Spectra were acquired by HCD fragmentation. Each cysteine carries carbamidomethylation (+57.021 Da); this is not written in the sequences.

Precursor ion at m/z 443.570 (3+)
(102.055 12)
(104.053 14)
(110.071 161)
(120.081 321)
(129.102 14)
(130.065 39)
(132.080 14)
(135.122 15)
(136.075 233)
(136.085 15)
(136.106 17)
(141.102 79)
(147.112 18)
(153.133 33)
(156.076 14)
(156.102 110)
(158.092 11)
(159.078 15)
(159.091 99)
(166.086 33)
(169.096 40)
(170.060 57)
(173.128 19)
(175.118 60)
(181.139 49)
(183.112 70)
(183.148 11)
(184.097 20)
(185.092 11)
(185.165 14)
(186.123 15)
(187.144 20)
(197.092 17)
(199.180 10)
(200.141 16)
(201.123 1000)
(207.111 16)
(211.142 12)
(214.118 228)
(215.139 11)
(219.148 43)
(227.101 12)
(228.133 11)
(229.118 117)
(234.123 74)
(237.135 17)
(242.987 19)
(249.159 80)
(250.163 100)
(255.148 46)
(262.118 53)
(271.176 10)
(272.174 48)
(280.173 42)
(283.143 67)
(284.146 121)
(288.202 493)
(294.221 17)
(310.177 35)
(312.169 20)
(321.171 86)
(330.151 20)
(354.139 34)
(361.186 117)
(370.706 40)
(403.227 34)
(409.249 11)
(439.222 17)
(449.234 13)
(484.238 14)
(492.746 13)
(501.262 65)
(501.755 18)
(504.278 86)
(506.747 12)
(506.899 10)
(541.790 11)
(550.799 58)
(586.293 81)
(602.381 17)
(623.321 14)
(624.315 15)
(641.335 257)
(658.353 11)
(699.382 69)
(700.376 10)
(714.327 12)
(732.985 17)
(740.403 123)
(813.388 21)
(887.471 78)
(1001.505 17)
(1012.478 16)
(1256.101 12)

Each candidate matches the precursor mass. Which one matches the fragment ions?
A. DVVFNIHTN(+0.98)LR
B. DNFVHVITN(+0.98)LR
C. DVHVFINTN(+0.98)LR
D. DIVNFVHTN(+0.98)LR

D, peptide DIVNFVHTN(+0.98)LR. A count of matched b and y ions gives 6 for A, 4 for B, 4 for C and 13 for D.

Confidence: 99%
Marked peaks:
110.071	immonium H
120.081	immonium F
158.092	y1-NH3+
175.118	y1+
186.123	int. VN-CO
201.123	a2+
214.118	int. VN
229.118	b2+
234.123	int. NF-CO
237.135	int. VH
262.118	int. NF
271.176	y2-NH3+
288.202	y2+
310.177	b3-H2O+
312.169	y5-H2O++
321.171	y5++
354.139	int. HTN(+0.98)
361.186	int. VNF
370.706	y6++
403.227	y3+
492.746	y8-NH3++
501.262	y8++
504.278	y4+
541.790	y9-H2O++
550.799	y9++
623.321	y5-H2O+
624.315	y5-NH3+
641.335	y5+
740.403	y6+
887.471	y7+
1001.505	y8+